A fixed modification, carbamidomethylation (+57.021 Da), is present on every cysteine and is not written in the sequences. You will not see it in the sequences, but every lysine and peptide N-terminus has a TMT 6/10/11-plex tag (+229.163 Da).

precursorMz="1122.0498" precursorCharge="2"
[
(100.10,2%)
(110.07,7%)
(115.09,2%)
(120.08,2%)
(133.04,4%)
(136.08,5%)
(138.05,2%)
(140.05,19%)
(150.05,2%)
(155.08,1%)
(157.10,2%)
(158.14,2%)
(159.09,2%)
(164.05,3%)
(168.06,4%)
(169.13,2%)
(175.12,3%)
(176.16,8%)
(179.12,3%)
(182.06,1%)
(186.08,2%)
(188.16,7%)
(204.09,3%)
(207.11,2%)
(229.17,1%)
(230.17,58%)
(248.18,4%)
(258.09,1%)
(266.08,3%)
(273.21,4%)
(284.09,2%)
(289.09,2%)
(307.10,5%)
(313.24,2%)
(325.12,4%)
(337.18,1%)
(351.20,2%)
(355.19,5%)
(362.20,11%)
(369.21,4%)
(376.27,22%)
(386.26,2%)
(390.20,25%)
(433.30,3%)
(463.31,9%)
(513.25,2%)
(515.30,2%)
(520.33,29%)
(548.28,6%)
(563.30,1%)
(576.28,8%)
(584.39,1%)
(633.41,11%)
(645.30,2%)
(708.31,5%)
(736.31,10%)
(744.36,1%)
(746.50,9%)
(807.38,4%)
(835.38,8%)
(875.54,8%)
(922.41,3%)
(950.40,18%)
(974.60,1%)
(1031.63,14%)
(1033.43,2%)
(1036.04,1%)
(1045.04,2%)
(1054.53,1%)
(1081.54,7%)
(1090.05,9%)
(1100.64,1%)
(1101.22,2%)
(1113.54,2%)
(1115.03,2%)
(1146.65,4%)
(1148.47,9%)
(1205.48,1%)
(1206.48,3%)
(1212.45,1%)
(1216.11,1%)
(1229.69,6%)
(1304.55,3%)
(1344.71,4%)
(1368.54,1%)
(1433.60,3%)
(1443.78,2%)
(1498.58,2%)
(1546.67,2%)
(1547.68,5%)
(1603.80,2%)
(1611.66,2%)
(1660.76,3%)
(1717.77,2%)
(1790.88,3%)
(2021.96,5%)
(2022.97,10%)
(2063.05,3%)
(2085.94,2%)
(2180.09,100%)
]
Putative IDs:
- CWCVDM[+15.9949]DGVELLGSK 99%
PTMs: oxidation on M6
Molecular formula: C90[13C]8H157N21[15N]2O30S3
Error: +0.6 ppm
Explained intensity: 50%
Cleavages seen: 14 of 14
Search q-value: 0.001
Source protein: Thyroglobulin type-1 domain-containing protein (NEMVEDRAFT_v1g113598, A7SCV6)
Residues: 26-40
Organism: Nematostella vectensis
Specificity: one end was not made by the enzyme
Order not shown by the fragments: none
Peak annotations:
mz,ion
133.04,imm C(cam)
159.09,imm W
230.17,cleaved tag
362.20,a1
376.27,y1
390.20,b1
463.31,y2
520.33,y3
548.28,a2
576.28,b2
633.41,y4
708.31,a3
736.31,b3
746.50,y5
807.38,a4
835.38,b4
875.54,y6
922.41,a5
950.40,b5
974.60,y7
1031.63,y8
1033.43,b6-CH4SO
1090.05,prec-CH4SO^2
1146.65,y9
1148.47,b7-CH4SO
1229.69,y10-CH4SO
1344.71,y11-CH4SO
1368.54,b9
1433.60,b10-CH4SO
1443.78,y12-CH4SO

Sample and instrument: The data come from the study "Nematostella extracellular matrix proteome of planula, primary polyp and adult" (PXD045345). The sample derives from Nematostella vectensis. Experimental condition: material: decellularized mesoglea (extracellular matrix). The proteins underwent trypsin digestion. The mass spectrometer was Q Exactive.